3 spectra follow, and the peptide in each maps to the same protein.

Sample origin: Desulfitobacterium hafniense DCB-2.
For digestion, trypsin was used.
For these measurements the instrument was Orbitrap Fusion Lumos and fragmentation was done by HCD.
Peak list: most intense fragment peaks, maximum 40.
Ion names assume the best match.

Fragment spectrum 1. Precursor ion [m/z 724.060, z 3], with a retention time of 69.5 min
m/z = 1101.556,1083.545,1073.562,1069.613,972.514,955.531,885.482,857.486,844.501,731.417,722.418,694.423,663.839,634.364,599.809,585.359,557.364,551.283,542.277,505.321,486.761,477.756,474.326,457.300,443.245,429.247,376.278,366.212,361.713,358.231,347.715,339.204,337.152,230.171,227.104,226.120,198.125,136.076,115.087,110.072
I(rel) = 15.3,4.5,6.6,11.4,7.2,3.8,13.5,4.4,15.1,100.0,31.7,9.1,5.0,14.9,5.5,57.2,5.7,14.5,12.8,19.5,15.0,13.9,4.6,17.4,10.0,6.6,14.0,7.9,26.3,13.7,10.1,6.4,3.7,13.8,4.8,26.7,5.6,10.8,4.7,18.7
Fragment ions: 110.072 imm. H, 136.076 imm. Y, 198.125 internal PQ-CO, 226.120 internal PQ, 227.104 internal EP, 230.171 cleaved tag, 339.204 internal PQL, 358.231 b1+, 361.713 b4++, 366.212 y4++, 376.278 y1+, 443.245 b5++, 457.300 b2+, 477.756 b6-H2O++, 486.761 b6++, 505.321 y2+, 542.277 b7-H2O++, 551.283 b7++, 557.364 a3+, 585.359 b3+, 599.809 b8++, 634.364 y3+, 663.839 b9++, 694.423 a4+, 722.418 b4+, 731.417 y4+, 844.501 y5+, 857.486 a5+, 885.482 b5+, 955.531 y6-NH3+, 972.514 b6+, 1069.613 y7+, 1073.562 a7+, 1083.545 b7-H2O+, 1101.556 b7+
What it could be:
  [TMT6plex]-QVQHYSEPQLPEEK[TMT6plex] 0.99

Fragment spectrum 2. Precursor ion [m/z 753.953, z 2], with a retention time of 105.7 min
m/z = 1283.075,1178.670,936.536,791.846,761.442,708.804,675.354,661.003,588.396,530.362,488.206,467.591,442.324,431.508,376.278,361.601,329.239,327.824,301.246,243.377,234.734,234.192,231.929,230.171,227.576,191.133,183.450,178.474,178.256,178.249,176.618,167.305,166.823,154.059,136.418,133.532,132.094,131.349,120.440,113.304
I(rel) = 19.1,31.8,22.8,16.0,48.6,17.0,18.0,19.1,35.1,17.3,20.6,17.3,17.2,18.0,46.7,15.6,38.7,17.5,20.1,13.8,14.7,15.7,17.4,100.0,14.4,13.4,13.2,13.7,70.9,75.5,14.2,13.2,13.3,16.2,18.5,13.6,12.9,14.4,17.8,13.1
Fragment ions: 230.171 cleaved tag, 301.246 a1+, 329.239 b1+, 376.278 y1+, 442.324 b2+, 761.442 b4+, 936.536 y5+, 1178.670 y7+
What it could be:
  [TMT6plex]-VLEW[Trp->Kynurenin]LQEK[TMT6plex] 0.90

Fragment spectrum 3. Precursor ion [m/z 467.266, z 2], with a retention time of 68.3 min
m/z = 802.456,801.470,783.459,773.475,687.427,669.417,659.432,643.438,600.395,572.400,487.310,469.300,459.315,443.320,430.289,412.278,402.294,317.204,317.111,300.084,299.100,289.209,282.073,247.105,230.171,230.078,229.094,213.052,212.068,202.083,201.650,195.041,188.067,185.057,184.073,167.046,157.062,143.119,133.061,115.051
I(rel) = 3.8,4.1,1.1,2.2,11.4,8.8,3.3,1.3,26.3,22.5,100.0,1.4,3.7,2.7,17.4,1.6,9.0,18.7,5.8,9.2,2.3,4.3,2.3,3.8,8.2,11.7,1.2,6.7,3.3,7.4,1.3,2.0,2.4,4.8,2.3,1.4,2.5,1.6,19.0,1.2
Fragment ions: 115.051 y1-H2O+, 133.061 y1+, 184.073 internal SN-H2O, 202.083 internal SN, 229.094 y2-H2O+, 230.078 y2-NH3+, 230.171 cleaved tag, 247.105 y2+, 289.209 a1+, 317.111 y3-NH3+, 317.204 b1+, 402.294 a2+, 412.278 b2-H2O+, 430.289 b2+, 459.315 a3+, 469.300 b3-H2O+, 487.310 b3+, 572.400 a4+, 600.395 b4+, 659.432 a5+, 669.417 b5-H2O+, 687.427 b5+, 773.475 a6+, 783.459 b6-H2O+, 801.470 b6+
What it could be:
  [TMT6plex]-SIGISNN 0.99

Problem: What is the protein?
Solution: NMT1/THI5 like domain protein (Dhaf_2659, B8FW73).

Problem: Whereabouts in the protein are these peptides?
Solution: SIGISNN (145-151), QVQHYSEPQLPEEK (281-294), VLEWLQEK (299-306).

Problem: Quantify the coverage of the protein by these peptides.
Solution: A total of 29 of 324 residues (9%).